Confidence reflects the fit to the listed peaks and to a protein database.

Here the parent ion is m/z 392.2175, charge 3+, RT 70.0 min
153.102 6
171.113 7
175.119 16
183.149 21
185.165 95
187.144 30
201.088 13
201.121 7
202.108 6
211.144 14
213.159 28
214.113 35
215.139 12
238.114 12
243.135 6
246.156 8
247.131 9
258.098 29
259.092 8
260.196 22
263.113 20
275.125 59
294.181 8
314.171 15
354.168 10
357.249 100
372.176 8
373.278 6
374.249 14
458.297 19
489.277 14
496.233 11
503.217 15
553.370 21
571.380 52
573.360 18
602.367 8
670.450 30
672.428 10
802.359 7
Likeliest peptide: HHPMVAELLK, probability 99%
Molecular formula: C53H87N15O13S
Share of listed intensity explained: 25%
Protein: Electron transfer flavoprotein-ubiquinone oxidoreductase (SPO0316, Q5LXA0)
Location: 282-291
Protein's organism: Ruegeria pomeroyi
Residues whose order the peaks leave open: A6-E7, L9-K10
Assignments:
mz,ion
187.144,y3(2+)
247.131,a2
260.196,y2
275.125,b2
314.171,internal-AEL
354.168,b3-18
372.176,b3
373.278,y3
503.217,b4
573.360,y5
672.428,y6
802.359,b7
Further peaks fit a co-eluting peptide: IVLTPIK, charge 2, m/z 392.27; its peaks: b2 213.159, y3 357.249, y4 458.297, y5 571.380, y6 670.450

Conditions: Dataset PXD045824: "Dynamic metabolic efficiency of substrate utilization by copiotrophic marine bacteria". Organisms in this study: Alteromonas macleodii and Ruegeria pomeroyi DSS-3. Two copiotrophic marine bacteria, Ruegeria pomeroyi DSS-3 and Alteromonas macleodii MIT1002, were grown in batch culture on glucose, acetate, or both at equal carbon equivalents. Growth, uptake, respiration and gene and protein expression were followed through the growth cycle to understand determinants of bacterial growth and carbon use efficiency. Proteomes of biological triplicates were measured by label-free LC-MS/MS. Conditions of this sample: strain: DSS-3; material: cells; medium: acetate. Digestion enzyme: trypsin. Instrument: Orbitrap Fusion.